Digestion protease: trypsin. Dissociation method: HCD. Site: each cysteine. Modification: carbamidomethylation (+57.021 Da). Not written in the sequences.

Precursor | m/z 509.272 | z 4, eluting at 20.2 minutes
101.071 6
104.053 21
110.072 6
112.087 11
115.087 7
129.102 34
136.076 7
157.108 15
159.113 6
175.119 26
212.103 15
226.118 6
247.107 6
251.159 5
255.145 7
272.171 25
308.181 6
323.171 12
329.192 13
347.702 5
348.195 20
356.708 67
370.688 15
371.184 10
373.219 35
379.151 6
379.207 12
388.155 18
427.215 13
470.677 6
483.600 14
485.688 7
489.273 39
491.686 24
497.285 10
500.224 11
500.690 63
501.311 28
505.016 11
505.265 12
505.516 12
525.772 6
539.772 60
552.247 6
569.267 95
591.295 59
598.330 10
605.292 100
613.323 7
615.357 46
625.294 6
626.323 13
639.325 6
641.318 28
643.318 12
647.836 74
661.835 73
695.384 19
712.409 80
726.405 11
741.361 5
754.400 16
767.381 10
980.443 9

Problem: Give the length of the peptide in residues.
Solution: Peptide length = 18 residues.

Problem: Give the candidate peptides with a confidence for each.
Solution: RPAEDQRPAGMLPNKTPR
Confidence in the match: almost certain

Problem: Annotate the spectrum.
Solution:
y_1 175.12
y_2 272.17
y_3 373.22
y_4 501.31
y_4²⁺ 251.16
y_5 615.36
y_5²⁺ 308.18
y_6 712.41
y_6²⁺ 356.71
y_13³⁺ 489.27
b_5 569.27
b_7²⁺ 427.22
b_10²⁺ 539.77
b_11²⁺ 605.29
b_12²⁺ 661.84
b_14²⁺ 767.38
y_1-H2O 157.11
y_2-NH3 255.15
y_5-NH3 598.33
y_6-NH3 695.38
y_6-H2O²⁺ 347.70
y_6-NH3²⁺ 348.20
precursor-NH3⁴⁺ 505.02
int(PN) 212.10
int(PAG) 226.12
imm Q 101.07
imm M 104.05
imm R-NH3 112.09
precursor-NH3⁴⁺ isotope 505.27
precursor-NH3⁴⁺ 2nd isotope 505.52